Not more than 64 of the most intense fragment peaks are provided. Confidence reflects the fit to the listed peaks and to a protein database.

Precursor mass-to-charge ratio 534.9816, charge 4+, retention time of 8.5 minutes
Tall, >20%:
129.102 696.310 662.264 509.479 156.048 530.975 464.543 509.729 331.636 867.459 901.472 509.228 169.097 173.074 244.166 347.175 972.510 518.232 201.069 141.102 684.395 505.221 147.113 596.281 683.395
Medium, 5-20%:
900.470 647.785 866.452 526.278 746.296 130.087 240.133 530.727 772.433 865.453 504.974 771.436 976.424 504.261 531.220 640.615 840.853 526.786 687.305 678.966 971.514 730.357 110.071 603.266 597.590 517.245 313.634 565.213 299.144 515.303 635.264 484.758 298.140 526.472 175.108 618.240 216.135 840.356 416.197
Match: CPEKCGQPCSKGEKPCDCPK, high
PTMs: none | Theoretical neutral mass: 2135.8931 Da | Error: +2.0 ppm | Protein: Metallothionein (Amuc_1311, B2URQ0) | Protein's organism: Akkermansia muciniphila | Measured neutral mass: 2135.897 Da | Order not shown by the fragments: C5-G6, S10-K11, G12-K14, C16-D17
Fragment matches:
129.102 → y_1-H2O
130.087 → y_1-NH3
147.113 → y_1
173.074 → a_2
201.069 → b_2
244.166 → y_2
331.636 → y_6^2+
347.175 → y_3
416.197 → internal PCSK
464.543 → y_13^3+
509.228 → y_19^4+
509.479 → y_19^4+ M+1
509.729 → y_19^4+ M+2
530.727 → precursor-NH3^4+
530.975 → precursor-NH3^4+ M+1
565.213 → y_5
596.281 → y_11^2+
603.266 → y_17^3+
618.240 → b_6
647.785 → y_12^2+
662.264 → y_6
687.305 → y_13-H2O^2+
696.310 → y_13^2+
746.296 → b_7
840.356 → y_16^2+
840.853 → y_16^2+ M+1
976.424 → y_9

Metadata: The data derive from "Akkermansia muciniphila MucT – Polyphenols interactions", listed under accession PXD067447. The sample is from Akkermansia muciniphila ATCC BAA-835. Conditions of this sample: strain: MucT (ATCC BAA-835); material: cells; medium: basal medium; treatment: vehicle control; time: 21 h. Digest: trypsin. Peptides were fragmented with HCD and the spectra were recorded on Orbitrap Exploris 480.